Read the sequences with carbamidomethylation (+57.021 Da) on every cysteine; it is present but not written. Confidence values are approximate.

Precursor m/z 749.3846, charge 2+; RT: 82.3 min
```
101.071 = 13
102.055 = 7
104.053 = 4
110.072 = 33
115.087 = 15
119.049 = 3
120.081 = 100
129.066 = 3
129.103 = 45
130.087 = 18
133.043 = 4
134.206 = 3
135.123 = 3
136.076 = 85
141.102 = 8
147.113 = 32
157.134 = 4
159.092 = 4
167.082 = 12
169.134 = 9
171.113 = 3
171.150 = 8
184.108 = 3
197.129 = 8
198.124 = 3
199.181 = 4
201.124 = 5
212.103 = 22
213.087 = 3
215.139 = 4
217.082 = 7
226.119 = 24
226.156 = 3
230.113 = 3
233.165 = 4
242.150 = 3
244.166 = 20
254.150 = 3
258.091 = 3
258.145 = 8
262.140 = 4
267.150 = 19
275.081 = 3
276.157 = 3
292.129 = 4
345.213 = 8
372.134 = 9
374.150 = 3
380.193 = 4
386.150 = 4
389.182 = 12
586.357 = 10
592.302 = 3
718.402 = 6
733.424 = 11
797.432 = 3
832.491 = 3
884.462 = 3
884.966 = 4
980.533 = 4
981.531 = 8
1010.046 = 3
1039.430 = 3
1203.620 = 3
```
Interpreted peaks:
147.113 → y1
244.166 → y2
345.213 → y3
586.357 → y5
733.424 → y6
832.491 → y7
1203.620 → y10
129.103 → y1-H2O
130.087 → y1-NH3
226.156 → y2-H2O
267.150 → a2
372.134 → internal-PNC
374.150 → internal-NCV
101.071 → immonium Q
120.081 → immonium F
133.043 → immonium C(cam)
Leading candidate: FFPNCVFLQTPK (0.99)
Molecular formula: C72H104N16O17S; Cleavages seen: 7 of 11; Taxon: Mus musculus; Precursor neutral mass: 1496.755 Da
Looks chimeric with: AGYPQYVSEILEK (2+, m/z 748.89): b2 129.066, y2 276.157, b3 292.129, b4 389.182, y6 718.402, y8 980.533

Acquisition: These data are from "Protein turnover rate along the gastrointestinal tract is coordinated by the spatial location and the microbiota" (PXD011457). Species of origin: Mus musculus. Experimental condition: fraction: SAX fraction pH 3. Digested with trypsin. Acquired with HCD fragmentation.